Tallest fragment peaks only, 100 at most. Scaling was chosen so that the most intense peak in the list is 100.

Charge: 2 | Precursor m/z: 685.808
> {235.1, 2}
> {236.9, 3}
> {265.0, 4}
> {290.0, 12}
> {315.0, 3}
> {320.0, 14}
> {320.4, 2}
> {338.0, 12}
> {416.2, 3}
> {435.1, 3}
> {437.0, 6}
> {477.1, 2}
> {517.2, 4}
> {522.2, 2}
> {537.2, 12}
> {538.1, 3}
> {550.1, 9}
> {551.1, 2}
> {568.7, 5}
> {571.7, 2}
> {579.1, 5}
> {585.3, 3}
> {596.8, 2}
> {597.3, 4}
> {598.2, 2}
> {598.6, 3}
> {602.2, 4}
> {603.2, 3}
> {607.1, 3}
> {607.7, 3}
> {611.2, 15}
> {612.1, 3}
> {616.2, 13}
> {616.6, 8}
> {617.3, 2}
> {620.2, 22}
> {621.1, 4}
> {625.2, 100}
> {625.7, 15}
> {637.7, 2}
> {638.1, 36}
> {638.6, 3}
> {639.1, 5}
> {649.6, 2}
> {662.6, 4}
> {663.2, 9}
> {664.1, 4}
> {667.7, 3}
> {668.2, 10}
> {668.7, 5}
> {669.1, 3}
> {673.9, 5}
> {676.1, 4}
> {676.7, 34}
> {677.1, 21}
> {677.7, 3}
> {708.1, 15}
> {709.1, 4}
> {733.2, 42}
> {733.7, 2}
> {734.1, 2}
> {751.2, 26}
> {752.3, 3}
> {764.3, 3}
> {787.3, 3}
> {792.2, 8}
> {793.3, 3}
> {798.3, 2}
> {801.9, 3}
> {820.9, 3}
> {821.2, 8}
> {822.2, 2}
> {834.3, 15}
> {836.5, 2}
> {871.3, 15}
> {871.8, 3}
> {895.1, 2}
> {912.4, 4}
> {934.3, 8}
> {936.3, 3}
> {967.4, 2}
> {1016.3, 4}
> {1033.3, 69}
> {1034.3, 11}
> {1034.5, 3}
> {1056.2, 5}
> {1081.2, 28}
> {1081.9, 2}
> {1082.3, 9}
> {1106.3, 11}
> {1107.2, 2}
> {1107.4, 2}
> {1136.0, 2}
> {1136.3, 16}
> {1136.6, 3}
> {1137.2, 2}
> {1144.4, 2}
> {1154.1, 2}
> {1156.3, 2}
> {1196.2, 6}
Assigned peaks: 235.1 is y2; 320.0 is b3-H2O; 338.0 is b3; 435.1 is b4; 537.2 is y5; 538.1 is y5 M+1; 602.2 is b6-H2O; 620.2 is b6; 638.1 is y6; 676.7 is precursor-H2O 2+; 733.2 is b7; 751.2 is y7; 752.3 is y7 M+1; 834.3 is b8; 936.3 is y9; 1016.3 is y10-NH3; 1033.3 is y10; 1034.3 is y10 M+1; 1136.3 is b11
Sequence: SSYPGQITGNMIC (very high, 99%)
Molecular formula: C57H91N15O20S2 | Matched intensity: 39% | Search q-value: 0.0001 | Source protein: Trypsin (P00761) | Position in protein: 158-170 | Taxon: Sus scrofa | Termini: one end was not made by the enzyme | Residues whose order the peaks leave open: S1-Y3, G5-Q6, G9-M11, I12-C13

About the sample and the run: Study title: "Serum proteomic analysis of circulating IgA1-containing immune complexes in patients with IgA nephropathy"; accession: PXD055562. The sample was obtained from Homo sapiens. Enzyme: trypsin. Mass spectrometer: LTQ Orbitrap Velos. Fragmentation method: CID. Low-resolution MS/MS; allow 0.5 m/z on fragment masses.